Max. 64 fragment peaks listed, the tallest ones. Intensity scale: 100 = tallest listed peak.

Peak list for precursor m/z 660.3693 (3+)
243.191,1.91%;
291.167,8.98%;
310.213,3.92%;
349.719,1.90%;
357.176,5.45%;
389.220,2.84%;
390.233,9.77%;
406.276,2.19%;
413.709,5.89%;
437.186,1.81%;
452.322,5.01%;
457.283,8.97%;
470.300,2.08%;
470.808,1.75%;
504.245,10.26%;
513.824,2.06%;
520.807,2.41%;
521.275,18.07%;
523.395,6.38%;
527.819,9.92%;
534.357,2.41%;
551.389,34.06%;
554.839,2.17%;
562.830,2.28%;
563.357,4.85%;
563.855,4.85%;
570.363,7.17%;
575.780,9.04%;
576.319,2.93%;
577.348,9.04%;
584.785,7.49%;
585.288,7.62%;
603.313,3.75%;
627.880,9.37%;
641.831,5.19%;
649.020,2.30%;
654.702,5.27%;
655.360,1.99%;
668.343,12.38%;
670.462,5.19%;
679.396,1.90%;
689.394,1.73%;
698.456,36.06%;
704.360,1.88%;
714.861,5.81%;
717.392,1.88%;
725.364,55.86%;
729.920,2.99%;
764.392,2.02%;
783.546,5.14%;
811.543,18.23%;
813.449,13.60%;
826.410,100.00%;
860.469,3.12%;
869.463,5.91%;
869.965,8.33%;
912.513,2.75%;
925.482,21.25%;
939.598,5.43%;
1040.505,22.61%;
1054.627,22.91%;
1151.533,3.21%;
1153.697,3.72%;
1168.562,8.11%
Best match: KIPLVFLQDVTGFMVGSK
Posterior probability: 0.99
Not ruled out: n/a
Mods: none | Precursor mass error: -5.1 ppm | Explained intensity: 89% | Observed mass: 1978.086 Da
Assignments: 291.167 -> y3, 310.213 -> int(PLV), 357.176 -> int(LQD), 389.220 -> int(FLQ), 390.233 -> y4, 406.276 -> b7(2+), 413.709 -> y8(2+), 437.186 -> int(TGFM), 452.322 -> b4, 457.283 -> int(PLVF), 470.300 -> b8(2+), 504.245 -> y5-NH3, 521.275 -> y5, 523.395 -> a5, 527.819 -> b9(2+), 551.389 -> b5, 570.363 -> int(PLVFL), 575.780 -> y11-H2O(2+), 577.348 -> b10(2+), 584.785 -> y11(2+), 585.288 -> y11(2+) M+1, 627.880 -> b11(2+), 654.702 -> prec-NH3(3+), 668.343 -> y6, 670.462 -> a6, 698.456 -> b6, 714.861 -> y13(2+), 725.364 -> y7, 729.920 -> b13(2+), 764.392 -> y14(2+), 783.546 -> a7, 811.543 -> b7, 826.410 -> y8, 869.463 -> y16(2+), 869.965 -> y16(2+) M+1, 925.482 -> y9, 939.598 -> b8, 1040.505 -> y10, 1054.627 -> b9, 1151.533 -> y11-NH3, 1153.697 -> b10, 1168.562 -> y11

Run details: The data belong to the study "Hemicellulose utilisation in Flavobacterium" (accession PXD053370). Sample source (organism): Flavobacterium sp. F52. Recorded for this sample: strain: DSM2064 (UW101); material: whole cells; medium: minimal A medium with glucose. Digestion enzyme: trypsin. The measurements were made on Orbitrap Fusion.